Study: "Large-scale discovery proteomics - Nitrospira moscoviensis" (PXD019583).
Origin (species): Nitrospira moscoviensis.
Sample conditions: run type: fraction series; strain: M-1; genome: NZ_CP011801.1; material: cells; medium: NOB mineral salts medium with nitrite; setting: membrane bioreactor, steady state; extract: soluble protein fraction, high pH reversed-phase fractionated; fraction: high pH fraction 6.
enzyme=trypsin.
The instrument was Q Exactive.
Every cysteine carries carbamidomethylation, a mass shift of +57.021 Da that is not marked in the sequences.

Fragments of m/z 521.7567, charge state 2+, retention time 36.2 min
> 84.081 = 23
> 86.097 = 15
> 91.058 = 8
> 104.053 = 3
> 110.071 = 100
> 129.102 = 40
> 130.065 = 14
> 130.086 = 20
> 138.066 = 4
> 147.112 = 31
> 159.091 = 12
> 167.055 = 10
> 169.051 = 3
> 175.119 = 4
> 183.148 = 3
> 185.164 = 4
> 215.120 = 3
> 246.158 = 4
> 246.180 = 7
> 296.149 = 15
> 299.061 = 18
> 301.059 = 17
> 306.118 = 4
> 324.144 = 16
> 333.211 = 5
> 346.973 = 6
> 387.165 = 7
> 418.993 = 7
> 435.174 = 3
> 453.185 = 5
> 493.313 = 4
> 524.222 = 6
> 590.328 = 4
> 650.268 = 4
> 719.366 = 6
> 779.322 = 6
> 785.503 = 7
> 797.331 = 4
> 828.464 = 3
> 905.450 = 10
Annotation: y1 (147.11), y2 (246.18), y3 (333.21), y5 (590.33), y6 (719.37), y7 (905.45), b2 (324.14), b3 (453.19), b4 (524.22), b6 (797.33), y1-H2O (129.10), y1-NH3 (130.09), b3-H2O (435.17), b6-H2O (779.32), a2 (296.15), WEA internal (387.17), imm(K-NH3) (84.08), imm(H) (110.07), imm(W) (159.09)
Sequence: HWEAWSVK
Confidence: 0.99
Modifications: none; Formula: C50H67N13O12; Theoretical neutral mass: 1041.5032 Da; Precursor error: -4.2 ppm; Explained intensity: 69%; Species: Nitrospira moscoviensis; Observed mass: 1041.499 Da